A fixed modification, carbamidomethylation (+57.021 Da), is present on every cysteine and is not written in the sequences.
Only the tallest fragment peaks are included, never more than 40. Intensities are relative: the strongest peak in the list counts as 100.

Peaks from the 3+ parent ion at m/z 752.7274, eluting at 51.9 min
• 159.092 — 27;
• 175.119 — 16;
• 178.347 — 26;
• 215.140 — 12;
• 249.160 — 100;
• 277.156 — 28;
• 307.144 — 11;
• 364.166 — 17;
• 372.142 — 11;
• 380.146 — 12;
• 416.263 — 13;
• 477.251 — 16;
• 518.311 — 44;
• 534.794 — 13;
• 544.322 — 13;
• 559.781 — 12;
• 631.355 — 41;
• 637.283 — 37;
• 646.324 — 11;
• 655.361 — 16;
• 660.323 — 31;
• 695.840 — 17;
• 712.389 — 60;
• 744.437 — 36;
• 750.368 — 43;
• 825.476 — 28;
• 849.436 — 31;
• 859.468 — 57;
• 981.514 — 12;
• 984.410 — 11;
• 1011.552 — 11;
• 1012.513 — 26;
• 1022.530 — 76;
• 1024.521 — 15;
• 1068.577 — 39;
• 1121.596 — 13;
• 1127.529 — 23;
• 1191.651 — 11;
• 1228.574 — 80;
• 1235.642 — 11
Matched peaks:
mz,ion
1022.53,y9
859.47,y8
631.36,y6
744.44,y7
175.12,y1
1121.60,y10
416.26,y4
544.32,y5
559.78,b10-NH3++
372.14,b3
1235.64,y11
Candidate sequences:
1. [Acetyl]-AEEAHKVTLNVYDLSQGLAR (prob. 99%)
Mods: acetylation on the N-terminus | Chemical formula: C98H158N28O33 | Theoretical neutral mass: 2255.1546 Da | Bond coverage: 10 of 19 | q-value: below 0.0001 | Observed mass: 2255.160 Da
Probably co-isolated: YITDYVICLGCK/2 at m/z 752.86, with b2 277.16, y2 307.14, y3 364.17, y4 477.25, y5 637.28, y6 750.37, y7 849.44, y9 1127.53, y10 1228.57

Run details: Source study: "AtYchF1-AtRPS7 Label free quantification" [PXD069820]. Source organism: Arabidopsis thaliana. The enzyme used for digestion was trypsin. Precursors were fragmented using HCD; instrument: Orbitrap Fusion Lumos.